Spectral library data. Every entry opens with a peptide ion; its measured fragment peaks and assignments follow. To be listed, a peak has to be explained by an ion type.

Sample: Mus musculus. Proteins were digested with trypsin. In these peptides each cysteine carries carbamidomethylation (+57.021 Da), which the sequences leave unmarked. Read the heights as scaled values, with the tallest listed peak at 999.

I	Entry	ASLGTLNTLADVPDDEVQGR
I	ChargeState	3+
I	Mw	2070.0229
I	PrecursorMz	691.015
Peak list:
159.077; 44 (b2+) / 173.128; 33 (int. SL-CO) / 175.119; 50 (y1+) / 185.092; 51 (int. PD-CO) / 201.122; 28 (int. SL) / 213.087; 89 (int. PD)
215.138; 29 (int. TL) / 216.098; 36 (int. NT) / 228.134; 28 (int. LN) / 232.140; 47 (y2+) / 254.149; 64 (b3-H2O+) / 328.113; 71 (int. PDD)
329.181; 35 (b4+) / 360.198; 88 (y3+) / 401.202; 27 (int. TLAD) / 412.219; 50 (b5-H2O+) / 457.157; 66 (int. PDDE) / 458.212; 494 (y8++)
459.270; 109 (y4+) / 525.304; 54 (b6-H2O+) / 543.314; 36 (b6+) / 556.226; 26 (int. PDDEV) / 588.310; 159 (y5+) / 639.341; 33 (b7-H2O+)
657.357; 26 (b7+) / 703.336; 262 (y6+) / 740.392; 74 (b8-H2O+) / 758.403; 78 (b8+) / 818.362; 293 (y7+) / 853.472; 41 (b9-H2O+)
915.416; 999 (y8+) / 1014.479; 35 (y9+) / 1039.546; 34 (b11-H2O+) / 1057.557; 76 (b11+) / 1129.510; 60 (y10+) / 1200.546; 61 (y11+)
Probability: 99%